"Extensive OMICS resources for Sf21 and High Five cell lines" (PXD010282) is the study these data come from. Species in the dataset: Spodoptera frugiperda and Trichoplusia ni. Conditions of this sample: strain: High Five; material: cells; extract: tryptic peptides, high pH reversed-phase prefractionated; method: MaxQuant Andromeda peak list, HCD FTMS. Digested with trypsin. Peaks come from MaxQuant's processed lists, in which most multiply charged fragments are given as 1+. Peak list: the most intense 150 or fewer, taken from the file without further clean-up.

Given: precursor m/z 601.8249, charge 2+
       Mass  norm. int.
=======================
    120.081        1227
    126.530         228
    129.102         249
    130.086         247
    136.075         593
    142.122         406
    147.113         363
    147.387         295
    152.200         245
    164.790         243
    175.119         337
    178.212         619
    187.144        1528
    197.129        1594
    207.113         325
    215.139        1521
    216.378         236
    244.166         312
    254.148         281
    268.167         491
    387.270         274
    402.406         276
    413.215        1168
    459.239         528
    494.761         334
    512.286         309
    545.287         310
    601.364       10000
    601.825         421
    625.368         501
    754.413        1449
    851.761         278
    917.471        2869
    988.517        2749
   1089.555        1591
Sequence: LTAYELVHEK, probability 0.99
Modified residues: none; Formula: C55H87N13O17; Theoretical neutral mass: 1201.6343 Da; Intensity explained: 55%; Bonds covered: 8 of 9; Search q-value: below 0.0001; Measured neutral mass: 1201.635 Da; Order not fixed by the main ion series: H8-E9
Fragment matches:
y1-H2O: 129.102
y1-NH3: 130.086
imm. Y: 136.075
y1: 147.113
a2: 187.144
b2-H2O: 197.129
b2: 215.139
b3-H2O: 268.167
y3: 413.215
y7²⁺: 459.239
y8²⁺: 494.761
y4: 512.286
y9²⁺: 545.287
p²⁺: 601.825
y5: 625.368
y6: 754.413
y7: 917.471
y8: 988.517
y9: 1089.555